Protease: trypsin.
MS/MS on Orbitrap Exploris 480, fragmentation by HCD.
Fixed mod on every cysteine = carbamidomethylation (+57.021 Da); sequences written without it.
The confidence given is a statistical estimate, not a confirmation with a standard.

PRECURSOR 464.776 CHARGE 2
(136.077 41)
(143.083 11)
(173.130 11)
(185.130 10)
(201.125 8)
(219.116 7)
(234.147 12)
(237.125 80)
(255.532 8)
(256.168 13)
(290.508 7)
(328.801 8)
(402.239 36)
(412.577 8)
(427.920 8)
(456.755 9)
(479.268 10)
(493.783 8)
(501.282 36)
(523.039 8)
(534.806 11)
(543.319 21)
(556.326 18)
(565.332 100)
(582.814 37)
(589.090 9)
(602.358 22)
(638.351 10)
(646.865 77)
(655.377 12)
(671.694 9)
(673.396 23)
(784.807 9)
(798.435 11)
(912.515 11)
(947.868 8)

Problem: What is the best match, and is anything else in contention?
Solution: AALATVPASK
Estimated probability: 0.99

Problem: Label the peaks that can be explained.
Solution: b_2 at 143.083, y_2 at 234.147, b_3 at 256.168, y_4 at 402.239, y_6 at 602.358, y_7 at 673.396

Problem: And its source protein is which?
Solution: GATOR complex protein NPRL3 (LOC113496034, A0A7E5VRX3), residues 729 to 738.

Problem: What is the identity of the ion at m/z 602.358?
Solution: The peak at m/z 602.358 is the ion y_6, which here means the last 6 residues (TVPASK), charge 1+.

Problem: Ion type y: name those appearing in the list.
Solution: y2, y4, y6 and y7.